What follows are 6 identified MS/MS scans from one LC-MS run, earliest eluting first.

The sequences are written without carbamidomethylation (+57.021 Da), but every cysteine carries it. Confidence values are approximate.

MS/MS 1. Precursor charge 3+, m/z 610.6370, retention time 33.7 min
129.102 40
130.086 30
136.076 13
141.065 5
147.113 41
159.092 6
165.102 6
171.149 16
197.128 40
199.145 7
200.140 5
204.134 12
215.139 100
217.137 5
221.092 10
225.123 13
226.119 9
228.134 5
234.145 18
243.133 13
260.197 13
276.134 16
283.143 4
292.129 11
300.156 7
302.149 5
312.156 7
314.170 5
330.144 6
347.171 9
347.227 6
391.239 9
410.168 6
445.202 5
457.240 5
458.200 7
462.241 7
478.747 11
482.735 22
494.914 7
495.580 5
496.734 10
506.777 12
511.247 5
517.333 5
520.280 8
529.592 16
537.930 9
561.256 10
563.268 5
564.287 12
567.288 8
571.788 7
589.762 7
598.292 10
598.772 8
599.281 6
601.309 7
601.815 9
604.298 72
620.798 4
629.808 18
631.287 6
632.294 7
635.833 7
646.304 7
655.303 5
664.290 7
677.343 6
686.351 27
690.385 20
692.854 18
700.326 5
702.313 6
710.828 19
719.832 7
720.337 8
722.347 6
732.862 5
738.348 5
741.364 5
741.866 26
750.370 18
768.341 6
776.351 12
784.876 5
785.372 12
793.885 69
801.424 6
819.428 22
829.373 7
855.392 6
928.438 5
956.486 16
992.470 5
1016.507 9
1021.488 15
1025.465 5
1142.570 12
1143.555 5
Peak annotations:
| m/z | ion |
|---|---|
| 215.14 | a2+ |
| 604.30 | p-H2O+++ |
| 793.89 | y13++ |
| 147.11 | y1+ |
| 129.10 | y1-H2O+ |
| 130.09 | y1-NH3+ |
| 741.87 | y12-H2O++ 13C |
| 819.43 | y7+ |
| 690.39 | y6+ |
| 710.83 | b12-H2O++ |
| 692.85 | y11++ |
| 750.37 | y12++ |
| 529.59 | y13+++ |
| 956.49 | y8+ |
| 243.13 | b2+ |
| 260.20 | y2+ |
| 225.12 | b2-H2O+ |
| 776.35 | b13-H2O++ |
| 785.37 | y13-NH3++ |
| 1142.57 | y9+ |
| 478.75 | y8++ |
| 561.26 | b9-H2O++ |
| 496.73 | b8-H2O++ |
| 391.24 | y3+ |
| 598.77 | b10++ |
| 520.28 | y4+ |
| 567.29 | y14+++ |
| 720.34 | b12++ 13C |
| 312.16 | b3-H2O+ |
| 589.76 | b10-H2O++ |
| 719.83 | b12++ |
| 571.79 | y9++ |
| 646.30 | b11-H2O++ |
| 635.83 | y10++ |
| 300.16 | int. EGI |
| 159.09 | imm W |
| 855.39 | b7-H2O+ |
| 801.42 | y7-H2O+ |
| 784.88 | y13-H2O++ |
| 445.20 | int. SDNK |
| 741.36 | y12-H2O++ |
| 563.27 | y9-NH3++ |
Match: ELSDNKWHEGIEMIK isolated at M+1
Probability: 99%

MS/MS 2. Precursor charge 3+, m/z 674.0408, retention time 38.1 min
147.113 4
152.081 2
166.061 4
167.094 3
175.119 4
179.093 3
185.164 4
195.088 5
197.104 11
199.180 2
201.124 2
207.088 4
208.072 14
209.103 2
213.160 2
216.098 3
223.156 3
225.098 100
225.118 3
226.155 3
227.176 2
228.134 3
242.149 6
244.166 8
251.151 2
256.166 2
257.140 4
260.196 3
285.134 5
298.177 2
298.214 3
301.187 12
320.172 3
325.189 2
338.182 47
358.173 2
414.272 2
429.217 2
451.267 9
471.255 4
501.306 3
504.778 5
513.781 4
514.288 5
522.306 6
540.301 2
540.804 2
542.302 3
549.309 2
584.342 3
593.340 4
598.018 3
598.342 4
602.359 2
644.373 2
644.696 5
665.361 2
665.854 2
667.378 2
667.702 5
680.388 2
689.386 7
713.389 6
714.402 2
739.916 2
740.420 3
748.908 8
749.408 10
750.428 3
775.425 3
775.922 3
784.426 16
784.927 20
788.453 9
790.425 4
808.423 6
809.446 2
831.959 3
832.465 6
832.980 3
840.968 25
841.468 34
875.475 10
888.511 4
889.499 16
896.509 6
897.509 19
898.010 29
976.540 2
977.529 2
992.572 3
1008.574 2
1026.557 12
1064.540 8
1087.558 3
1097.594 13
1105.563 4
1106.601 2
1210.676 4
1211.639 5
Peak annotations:
| m/z | ion |
|---|---|
| 225.10 | b2+ |
| 338.18 | b3+ |
| 841.47 | y17++ 13C |
| 898.01 | y18++ 13C |
| 840.97 | y17++ |
| 784.93 | y16++ 13C |
| 897.51 | y18++ |
| 889.50 | y9+ |
| 784.43 | y16++ |
| 1097.59 | y11+ |
| 1026.56 | y10+ |
| 301.19 | y3+ |
| 197.10 | a2+ |
| 749.41 | y15++ 13C |
| 451.27 | b4+ |
| 788.45 | y8+ |
| 748.91 | y15++ |
| 244.17 | y2+ |
| 689.39 | y7+ |
| 808.42 | b8+ |
| 832.47 | y17-H2O++ 13C |
| 713.39 | y14++ |
| 242.15 | y5-H2O++ |
| 522.31 | b5+ |
| 514.29 | y10++ 13C |
| 667.70 | p-NH3+++ |
| 504.78 | y10-H2O++ |
| 790.43 | b8-H2O+ |
| 513.78 | y10++ |
| 593.34 | b6+ |
| 1210.68 | y12+ |
| 147.11 | y1+ |
| 888.51 | y18-H2O++ |
| 207.09 | b2-H2O+ |
| 775.92 | y16-H2O++ 13C |
| 584.34 | y6-H2O+ |
| 501.31 | y5+ |
| 831.96 | y17-H2O++ |
| 320.17 | b3-H2O+ |
| 298.21 | int. ILA |
| 775.43 | y16-H2O++ |
| 216.10 | int. SQ |
| 226.16 | y2-H2O+ |
| 251.15 | y5++ |
| 199.18 | int. IL-CO |
| 227.18 | int. IL |
| 201.12 | int. TV |
| 540.80 | y11-H2O++ 13C |
| 209.10 | int. AH |
| 665.36 | b13++ |
| 358.17 | int. AASQ |
| 540.30 | y11-H2O++ |
| 256.17 | int. LAA |
| 414.27 | y4+ |
Match: SHILAASQIAHTVSTSLGPK isolated at M+2
Probability: 99%

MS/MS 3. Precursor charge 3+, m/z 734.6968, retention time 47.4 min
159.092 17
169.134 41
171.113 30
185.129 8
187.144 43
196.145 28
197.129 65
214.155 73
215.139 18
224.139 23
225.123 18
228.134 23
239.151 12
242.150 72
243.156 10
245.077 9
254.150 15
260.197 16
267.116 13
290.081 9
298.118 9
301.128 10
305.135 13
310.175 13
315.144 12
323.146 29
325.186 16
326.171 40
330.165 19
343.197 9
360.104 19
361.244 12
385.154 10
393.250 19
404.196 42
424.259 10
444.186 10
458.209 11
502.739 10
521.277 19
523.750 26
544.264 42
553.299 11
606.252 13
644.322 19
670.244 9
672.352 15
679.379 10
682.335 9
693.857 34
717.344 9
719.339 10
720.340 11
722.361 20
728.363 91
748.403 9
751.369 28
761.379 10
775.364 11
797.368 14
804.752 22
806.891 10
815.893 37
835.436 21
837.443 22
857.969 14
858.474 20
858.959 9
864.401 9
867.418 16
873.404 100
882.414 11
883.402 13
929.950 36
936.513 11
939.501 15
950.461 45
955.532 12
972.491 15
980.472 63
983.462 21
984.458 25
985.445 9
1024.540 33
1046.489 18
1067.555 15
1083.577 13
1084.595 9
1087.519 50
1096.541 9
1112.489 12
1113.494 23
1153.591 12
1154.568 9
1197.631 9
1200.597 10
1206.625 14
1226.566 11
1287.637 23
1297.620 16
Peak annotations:
| m/z | ion |
|---|---|
| 873.40 | y15++ |
| 728.36 | p-H2O+++ |
| 214.16 | a2+ |
| 242.15 | b2+ |
| 197.13 | int. LT-H2O |
| 980.47 | y17++ |
| 1087.52 | y9+ |
| 950.46 | y8+ |
| 187.14 | int. LT-CO |
| 544.26 | y9++ |
| 326.17 | b3-NH3+ |
| 815.89 | y14++ |
| 929.95 | y16++ |
| 693.86 | y12++ |
| 751.37 | y13++ |
| 984.46 | b9-NH3+ |
| 224.14 | b2-H2O+ |
| 1287.64 | y11+ |
| 228.13 | int. NI |
| 835.44 | y7+ |
| 983.46 | b9-H2O+ |
| 521.28 | y4+ |
| 644.32 | y11++ |
| 330.17 | int. TLD |
| 360.10 | int. DED |
| 215.14 | int. LT |
| 225.12 | b2-NH3+ |
| 260.20 | y2+ |
| 325.19 | b3-H2O+ |
| 797.37 | b7-H2O+ |
| 361.24 | y3+ |
| 553.30 | b5-H2O+ |
| 775.36 | b14-H2O++ |
| 1200.60 | y10+ |
| 806.89 | y14-H2O++ |
| 245.08 | int. DE |
| 864.40 | y15-H2O++ |
| 682.34 | b6-H2O+ |
| 343.20 | b3+ |
| 748.40 | y6+ |
Match: QLTLDEDVSLHDSNICTLK isolated at M+1
Probability: 99%

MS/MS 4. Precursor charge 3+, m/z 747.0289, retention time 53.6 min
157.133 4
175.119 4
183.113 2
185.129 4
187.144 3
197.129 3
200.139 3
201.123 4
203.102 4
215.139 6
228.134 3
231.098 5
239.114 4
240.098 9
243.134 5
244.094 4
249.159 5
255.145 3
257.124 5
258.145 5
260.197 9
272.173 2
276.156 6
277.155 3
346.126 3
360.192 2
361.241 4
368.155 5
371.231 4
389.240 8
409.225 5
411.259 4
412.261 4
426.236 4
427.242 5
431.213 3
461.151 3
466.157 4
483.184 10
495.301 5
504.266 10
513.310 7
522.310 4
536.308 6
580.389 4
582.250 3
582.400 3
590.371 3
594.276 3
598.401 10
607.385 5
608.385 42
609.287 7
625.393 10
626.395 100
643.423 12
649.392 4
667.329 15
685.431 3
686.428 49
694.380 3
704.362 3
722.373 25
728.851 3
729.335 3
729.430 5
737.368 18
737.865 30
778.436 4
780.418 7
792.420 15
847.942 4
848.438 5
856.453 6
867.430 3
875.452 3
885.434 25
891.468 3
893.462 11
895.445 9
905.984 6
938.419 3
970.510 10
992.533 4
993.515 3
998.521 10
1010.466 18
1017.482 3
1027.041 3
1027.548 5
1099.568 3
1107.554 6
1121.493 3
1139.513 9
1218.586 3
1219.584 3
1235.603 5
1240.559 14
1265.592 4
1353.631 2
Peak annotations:
| m/z | ion |
|---|---|
| 722.37 | b6+ |
| 885.43 | b7+ |
| 1010.47 | y8+ |
| 667.33 | y5+ |
| 1240.56 | y10+ |
| 504.27 | y4+ |
| 998.52 | b8+ |
| 895.45 | y7+ |
| 1139.51 | y9+ |
| 389.24 | y3+ |
| 609.29 | b5+ |
| 780.42 | y6+ |
| 276.16 | y2+ |
| 258.15 | y2-H2O+ |
| 371.23 | y3-H2O+ |
| 694.38 | a6+ |
| 867.43 | b7-H2O+ |
| 346.13 | int. TED |
| 704.36 | b6-H2O+ |
| 1099.57 | b9+ |
| 461.15 | int. TEDD |
| 431.21 | int. TSEI |
| 1121.49 | y9-H2O+ |
| 1353.63 | y11+ |
Match: KYTSEIYLTEDDLYDIEK isolated at M+1
Probability: 99%

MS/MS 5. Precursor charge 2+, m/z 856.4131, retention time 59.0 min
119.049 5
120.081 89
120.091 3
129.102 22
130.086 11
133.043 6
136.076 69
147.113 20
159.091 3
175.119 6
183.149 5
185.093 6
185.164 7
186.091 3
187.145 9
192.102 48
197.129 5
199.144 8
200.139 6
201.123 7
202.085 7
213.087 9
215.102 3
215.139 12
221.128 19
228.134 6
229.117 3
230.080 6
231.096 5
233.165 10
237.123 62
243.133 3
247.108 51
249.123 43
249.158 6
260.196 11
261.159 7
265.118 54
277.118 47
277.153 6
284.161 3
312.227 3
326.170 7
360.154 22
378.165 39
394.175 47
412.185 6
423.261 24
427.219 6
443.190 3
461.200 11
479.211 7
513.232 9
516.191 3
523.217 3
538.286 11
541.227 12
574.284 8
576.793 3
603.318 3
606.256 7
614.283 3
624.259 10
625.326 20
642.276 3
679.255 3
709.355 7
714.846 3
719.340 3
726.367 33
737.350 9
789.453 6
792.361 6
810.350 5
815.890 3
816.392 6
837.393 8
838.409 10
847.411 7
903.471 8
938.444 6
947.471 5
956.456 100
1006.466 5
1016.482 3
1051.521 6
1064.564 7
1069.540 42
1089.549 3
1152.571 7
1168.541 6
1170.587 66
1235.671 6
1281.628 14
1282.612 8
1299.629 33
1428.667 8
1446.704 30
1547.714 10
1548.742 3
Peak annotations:
| m/z | ion |
|---|---|
| 956.46 | y8+ |
| 120.08 | imm F |
| 136.08 | imm Y |
| 1170.59 | y10+ |
| 237.12 | a2+ |
| 265.12 | b2+ |
| 247.11 | b2-H2O+ |
| 394.18 | b3-H2O+ |
| 277.12 | int. FE |
| 249.12 | int. TF |
| 1069.54 | y9+ |
| 378.17 | int. TFE |
| 726.37 | y6+ |
| 1299.63 | y11+ |
| 1446.70 | y12+ |
| 423.26 | y3+ |
| 360.15 | int. TFE-H2O |
| 129.10 | y1-H2O+ |
| 147.11 | y1+ |
| 221.13 | int. TF-CO |
| 1281.63 | y11-H2O+ |
| 215.14 | int. TL |
| 541.23 | b4+ |
| 130.09 | y1-NH3+ |
| 538.29 | y4+ |
| 260.20 | y2+ |
| 187.15 | int. TL-CO |
| 213.09 | int. ET-H2O |
| 513.23 | a4+ |
| 737.35 | b6-H2O+ |
| 1282.61 | y11-NH3+ |
| 837.39 | y7-H2O+ |
| 479.21 | int. TFET |
| 1152.57 | y10-H2O+ |
| 938.44 | y8-H2O+ |
| 412.19 | b3+ |
| 277.15 | int. YL |
| 249.16 | int. YL-CO |
| 1051.52 | y9-H2O+ |
| 197.13 | int. TL-H2O |
| 231.10 | int. ET |
| 523.22 | b4-H2O+ |
| 576.79 | y10-H2O++ |
| 614.28 | a5+ |
| 714.85 | y12-H2O++ |
| 642.28 | b5+ |
Match: YTFETLTETSDYLK isolated at M+1
Probability: 99%

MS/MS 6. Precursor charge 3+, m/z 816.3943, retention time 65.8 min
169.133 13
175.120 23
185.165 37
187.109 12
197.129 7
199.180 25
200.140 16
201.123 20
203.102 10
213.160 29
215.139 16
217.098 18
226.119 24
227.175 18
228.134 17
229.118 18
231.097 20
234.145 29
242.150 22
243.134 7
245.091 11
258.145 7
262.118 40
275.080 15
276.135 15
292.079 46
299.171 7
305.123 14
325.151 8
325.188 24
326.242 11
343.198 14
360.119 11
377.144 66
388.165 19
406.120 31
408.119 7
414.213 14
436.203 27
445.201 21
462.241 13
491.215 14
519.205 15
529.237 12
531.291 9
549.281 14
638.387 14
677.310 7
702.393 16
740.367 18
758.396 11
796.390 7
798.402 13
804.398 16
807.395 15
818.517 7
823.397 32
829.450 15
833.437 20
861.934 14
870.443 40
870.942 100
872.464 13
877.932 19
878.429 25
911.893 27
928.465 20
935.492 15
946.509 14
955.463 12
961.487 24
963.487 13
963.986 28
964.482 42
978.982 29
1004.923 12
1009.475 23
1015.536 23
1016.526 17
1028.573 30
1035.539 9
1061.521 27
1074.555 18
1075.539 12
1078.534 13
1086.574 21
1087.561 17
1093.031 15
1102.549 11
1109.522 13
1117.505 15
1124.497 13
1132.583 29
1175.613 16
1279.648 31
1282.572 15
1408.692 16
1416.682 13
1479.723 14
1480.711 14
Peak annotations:
| m/z | ion |
|---|---|
| 377.14 | b3+ |
| 262.12 | b2+ |
| 1279.65 | y11+ |
| 978.98 | y17++ |
| 1132.58 | y10+ |
| 878.43 | y15++ 13C |
| 833.44 | y7+ |
| 928.47 | y16++ |
| 877.93 | y15++ |
| 740.37 | y13++ |
| 1408.69 | y12+ |
| 804.40 | y14++ |
| 1093.03 | y19++ |
| 946.51 | y8+ |
| 1479.72 | y13+ |
| 245.09 | b2-NH3+ |
| 360.12 | b3-NH3+ |
Match: FNDLTTFQAEFADISKEDQVK isolated at M+1
Probability: 99%

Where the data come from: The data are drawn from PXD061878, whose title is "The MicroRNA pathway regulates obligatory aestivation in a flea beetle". The origin of the sample is Psylliodes chrysocephalus. Conditions of this sample: material: whole body, adult females (pool of 4). The digesting enzyme was trypsin. Instrument used: Q Exactive. Fragmentation used: HCD.